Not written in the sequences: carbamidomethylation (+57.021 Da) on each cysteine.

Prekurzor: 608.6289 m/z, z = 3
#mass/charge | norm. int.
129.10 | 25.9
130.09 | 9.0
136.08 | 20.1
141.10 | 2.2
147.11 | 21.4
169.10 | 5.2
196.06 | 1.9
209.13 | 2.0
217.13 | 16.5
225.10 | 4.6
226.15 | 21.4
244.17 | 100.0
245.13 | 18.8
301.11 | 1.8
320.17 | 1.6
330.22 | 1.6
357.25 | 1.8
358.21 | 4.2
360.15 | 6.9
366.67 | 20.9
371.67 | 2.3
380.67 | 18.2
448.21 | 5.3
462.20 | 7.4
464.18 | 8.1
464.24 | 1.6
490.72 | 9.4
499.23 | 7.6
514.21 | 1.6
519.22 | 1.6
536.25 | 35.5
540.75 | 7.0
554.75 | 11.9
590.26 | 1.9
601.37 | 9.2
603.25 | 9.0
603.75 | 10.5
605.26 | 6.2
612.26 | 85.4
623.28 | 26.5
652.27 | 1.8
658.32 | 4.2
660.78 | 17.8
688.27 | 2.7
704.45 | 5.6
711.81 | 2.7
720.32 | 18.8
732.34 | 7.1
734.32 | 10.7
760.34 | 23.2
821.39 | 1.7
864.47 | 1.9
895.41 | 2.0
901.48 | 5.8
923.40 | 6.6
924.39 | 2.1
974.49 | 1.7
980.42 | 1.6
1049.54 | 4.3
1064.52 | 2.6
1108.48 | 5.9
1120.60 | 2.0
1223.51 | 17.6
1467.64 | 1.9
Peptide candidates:
1) RYTDSHYGQDPFIPK 0.99
Modified residues: none | Calculated mass: 1822.8638 Da | Error: +0.6 ppm | Matched intensity: 83% | Cleavages seen: 12 of 14 | Precursor neutral mass: 1822.865 Da | Residues whose order the peaks leave open: R1-Y2, T3-D4
Assignments: 129.10 is y1-H2O; 130.09 is y1-NH3; 136.08 is imm. Y; 147.11 is y1; 217.13 is PF-CO internal; 225.10 is SH internal; 226.15 is y2-H2O; 244.17 is y2; 245.13 is PF internal; 301.11 is GQD internal; 320.17 is b2; 357.25 is y3; 358.21 is PFI internal; 360.15 is DPF internal; 371.67 is b6-H2O++; 380.67 is b6++; 462.20 is b7++; 490.72 is b8++; 519.22 is b4-NH3; 536.25 is b4; 554.75 is b9++; 601.37 is y5; 603.25 is b10-H2O++; 603.75 is b10-NH3++; 605.26 is b5-H2O; 612.26 is b10++; 623.28 is b5; 652.27 is b11-NH3++; 660.78 is b11++; 732.34 is a6; 734.32 is b12++; 760.34 is b6; 895.41 is a7; 901.48 is y8; 923.40 is b7; 980.42 is b8; 1108.48 is b9; 1223.51 is b10; 1467.64 is b12

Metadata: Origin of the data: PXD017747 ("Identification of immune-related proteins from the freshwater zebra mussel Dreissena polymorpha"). Derived from Dreissena polymorpha. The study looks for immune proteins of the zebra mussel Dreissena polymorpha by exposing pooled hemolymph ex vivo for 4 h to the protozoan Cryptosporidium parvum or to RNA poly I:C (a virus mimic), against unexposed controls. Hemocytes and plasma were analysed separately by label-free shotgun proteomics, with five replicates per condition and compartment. Digestion: trypsin. Data were collected on Q Exactive HF.